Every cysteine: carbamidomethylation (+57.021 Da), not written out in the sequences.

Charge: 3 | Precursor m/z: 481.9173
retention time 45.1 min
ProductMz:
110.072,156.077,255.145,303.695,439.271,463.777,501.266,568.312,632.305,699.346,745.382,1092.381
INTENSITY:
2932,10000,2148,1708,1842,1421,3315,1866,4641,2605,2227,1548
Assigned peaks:
- Imm-H, 110.07
- y1, 156.08
- y2, 255.15
- y4, 439.27
- b5, 501.27
- y5, 568.31
- b6, 632.31
- y6, 699.35
- b7, 745.38
Peptide matches:
#1 KAVSDMIMELAVH (99%)
Modified residues: none
Error: +2.7 ppm
Intensity explained: 87%
Cleavages seen: 7 of 12
Precursor neutral mass: 1442.730 Da
Termini: one end was not made by the enzyme
Stretches of unproven order: K1-D5, L10-A11

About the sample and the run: The analysed material came from Homo sapiens. Sample conditions: material: nuclear extract; genotype: doxycycline-inducible 3xFlag-VCX3A; extract: anti-Flag immunoprecipitate. Peptides were produced with trypsin as the protease. Acquisition: HCD on Q Exactive HF.